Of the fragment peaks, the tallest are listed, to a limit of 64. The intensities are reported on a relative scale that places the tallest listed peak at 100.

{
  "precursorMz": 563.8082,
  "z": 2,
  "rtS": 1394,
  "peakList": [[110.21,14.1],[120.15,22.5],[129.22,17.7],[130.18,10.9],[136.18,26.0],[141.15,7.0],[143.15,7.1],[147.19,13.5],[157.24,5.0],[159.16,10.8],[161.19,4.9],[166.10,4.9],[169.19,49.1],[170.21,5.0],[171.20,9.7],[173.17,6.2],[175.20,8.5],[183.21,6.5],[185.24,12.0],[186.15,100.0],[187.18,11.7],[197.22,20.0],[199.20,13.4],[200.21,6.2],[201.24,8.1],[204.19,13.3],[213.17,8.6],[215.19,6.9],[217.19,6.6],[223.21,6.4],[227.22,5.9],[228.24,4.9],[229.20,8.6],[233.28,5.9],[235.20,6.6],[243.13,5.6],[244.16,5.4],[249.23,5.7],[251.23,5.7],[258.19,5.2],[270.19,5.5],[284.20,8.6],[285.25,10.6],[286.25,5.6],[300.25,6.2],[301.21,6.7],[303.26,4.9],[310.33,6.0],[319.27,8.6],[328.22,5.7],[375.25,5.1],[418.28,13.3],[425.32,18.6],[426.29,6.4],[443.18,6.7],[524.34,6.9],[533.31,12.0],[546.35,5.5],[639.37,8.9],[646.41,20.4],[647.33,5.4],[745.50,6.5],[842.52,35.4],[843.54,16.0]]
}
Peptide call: GQVPVLDVDGK (prob. 0.99)
PTMs: none; Chemical formula: C49H83N13O17; Monoisotopic mass: 1125.6030 Da; Bond coverage: 9 of 10; Protein match: glutathione transferase (LOC552283, A0A7M7L0F8); Residues: 277-287; Species: Apis mellifera; Cleavage: one end was not made by the enzyme
Ion assignments: 147.19 = y1, 204.19 = y2, 319.27 = y3, 418.28 = y4, 533.31 = y5, 646.41 = y6, 745.50 = y7, 842.52 = y8, 186.15 = b2, 285.25 = b3, 129.22 = y1-H2O, 301.21 = y3-H2O, 169.19 = b2-NH3, 647.33 = y6+i, 843.54 = y8+i

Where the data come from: Derived from Apis mellifera. Protein cleavage by trypsin. The measurements used Orbitrap Exploris 240 as the mass spectrometer and HCD for fragmentation. Fragment m/z values are accurate only to about 0.5.